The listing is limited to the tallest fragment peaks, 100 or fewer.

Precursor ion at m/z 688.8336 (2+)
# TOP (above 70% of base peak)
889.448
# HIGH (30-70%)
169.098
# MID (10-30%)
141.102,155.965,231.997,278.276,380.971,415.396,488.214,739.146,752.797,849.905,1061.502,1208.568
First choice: PAFGDPFAGNVER
Confidence in the match: 0.90
Competing matches: none close
Elemental formula: C62H89N17O19
Monoisotopic mass: 1375.6521 Da
Precursor error: +0.4 ppm
Share of listed intensity explained: 70%
Bonds covered: 3 of 12
Organism: Eubacterium maltosivorans
Order not shown by the fragments: P1-A2, G4-D5, P6-R13
Ions assigned:
| m/z | ion |
|---|---|
| 141.102 | a2 |
| 169.098 | b2 |
| 488.214 | b5 |
| 889.448 | y8 |
| 1061.502 | y10 |
| 1208.568 | y11 |

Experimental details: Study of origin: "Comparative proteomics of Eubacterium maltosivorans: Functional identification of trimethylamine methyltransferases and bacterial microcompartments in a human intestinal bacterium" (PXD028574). Sample species: Eubacterium maltosivorans. Eubacterium maltosivorans, a human gut bacterium, was grown on different quaternary amines (carnitine, choline, betaine) and a further condition to identify proteins such as trimethylamine methyltransferases and bacterial microcompartment proteins involved in their degradation. Each condition was done in two biological replicates and analysed by shotgun proteomics. Recorded for this sample: material: cells; medium: basal medium with 2.5 g/L peptone and 2.5 g/L yeast extract; treatment: carnitine; dose: 20 mM; time: late exponential phase. Proteolysis was carried out with trypsin. Peptides were fragmented with HCD and the spectra were recorded on Orbitrap Exploris 480.